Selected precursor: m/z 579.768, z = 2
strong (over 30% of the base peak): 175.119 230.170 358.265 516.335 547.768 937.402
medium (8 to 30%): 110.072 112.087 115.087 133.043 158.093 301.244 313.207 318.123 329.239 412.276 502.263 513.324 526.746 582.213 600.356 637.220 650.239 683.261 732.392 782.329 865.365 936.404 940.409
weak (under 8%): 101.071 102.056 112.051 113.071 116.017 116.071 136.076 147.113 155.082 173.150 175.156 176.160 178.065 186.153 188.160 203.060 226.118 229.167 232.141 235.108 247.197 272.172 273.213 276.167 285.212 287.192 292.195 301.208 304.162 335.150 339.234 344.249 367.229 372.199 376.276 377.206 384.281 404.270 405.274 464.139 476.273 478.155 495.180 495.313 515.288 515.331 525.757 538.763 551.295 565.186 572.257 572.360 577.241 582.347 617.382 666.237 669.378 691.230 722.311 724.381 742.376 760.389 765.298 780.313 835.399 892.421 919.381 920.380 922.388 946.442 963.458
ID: [+229.1629]-M[+15.9949]VTSC[+57.0215]C[+57.0215]R (secure)
Mods: a TMT 6/10/11-plex tag on the N-terminus, oxidation on M1, carbamidomethylation on C5 and carbamidomethylation on C6 | Formula: C41[13C]4H80N13[15N]O15S3 | Calculated monoisotopic mass: 1157.5194 Da | Share of listed intensity explained: 42% | Backbone bonds with an ion: 6 of 6 | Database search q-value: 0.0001 | From protein: Ryanodine receptor 1 (Ryr1, E9PZQ0) | Residues: 2229-2235 | Taxon: Mus musculus
Peak assignments: 112.087 imm(R-NH3), 133.043 imm(C(cam)), 158.093 y1-NH3, 175.119 y1, 230.170 intact tag, 318.123 y2-NH3, 335.150 y2, 377.206 b1, 412.276 b2-CH4SO, 476.273 b2, 478.155 y3-NH3, 495.180 y3, 513.324 b3-CH4SO, 547.768 p-CH4SO^2+, 565.186 y4-NH3, 582.213 y4, 600.356 b4-CH4SO, 666.237 y5-NH3, 683.261 y5, 760.389 b5-CH4SO, 765.298 y6-NH3, 782.329 y6

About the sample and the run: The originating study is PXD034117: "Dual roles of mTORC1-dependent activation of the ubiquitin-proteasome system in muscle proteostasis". Sample species: Mus musculus. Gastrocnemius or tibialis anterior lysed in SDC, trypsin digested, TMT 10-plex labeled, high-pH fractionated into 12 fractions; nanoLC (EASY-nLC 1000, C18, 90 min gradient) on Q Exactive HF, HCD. Experimental condition: material: skeletal muscle. The proteins underwent trypsin digestion. Data acquired on Q Exactive HF.